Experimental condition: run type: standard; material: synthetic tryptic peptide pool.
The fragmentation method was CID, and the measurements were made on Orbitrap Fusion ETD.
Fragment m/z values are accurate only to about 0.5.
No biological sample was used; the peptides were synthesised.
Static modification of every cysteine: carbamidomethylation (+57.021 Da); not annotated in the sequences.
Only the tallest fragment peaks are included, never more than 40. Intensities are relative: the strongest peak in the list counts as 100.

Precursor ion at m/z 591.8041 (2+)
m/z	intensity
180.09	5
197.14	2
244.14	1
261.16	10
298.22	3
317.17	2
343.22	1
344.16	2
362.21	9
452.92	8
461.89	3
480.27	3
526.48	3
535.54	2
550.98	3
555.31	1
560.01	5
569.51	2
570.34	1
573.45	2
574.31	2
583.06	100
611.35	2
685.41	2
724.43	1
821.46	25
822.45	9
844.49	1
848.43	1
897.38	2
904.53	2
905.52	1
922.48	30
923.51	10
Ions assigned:
317.17,y3 +AAR
480.27,y4 +Y
611.35,y5 +M
821.46,y7 +PI
922.48,y8 +T
461.89,y8++
535.54,y9++ +M[Oxidation]
261.16,b2 +LM[Oxidation]
362.21,b3 +T
904.53,y8-H2O
452.92,y8-H2O++
526.48,y9-H2O++
344.16,b3-H2O
685.41,b6-H2O
848.43,b7-H2O
583.06,precursor-H2O++
822.45,y7 13C
923.51,y8 13C
Matches:
1) LM[Oxidation]TPIMYAAR, 99%
Calculated mass: 1181.5937 Da; Explained intensity: 87%; Bond coverage: 6 of 9; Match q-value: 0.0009; Order taken from the database: P4-I5, A8-R10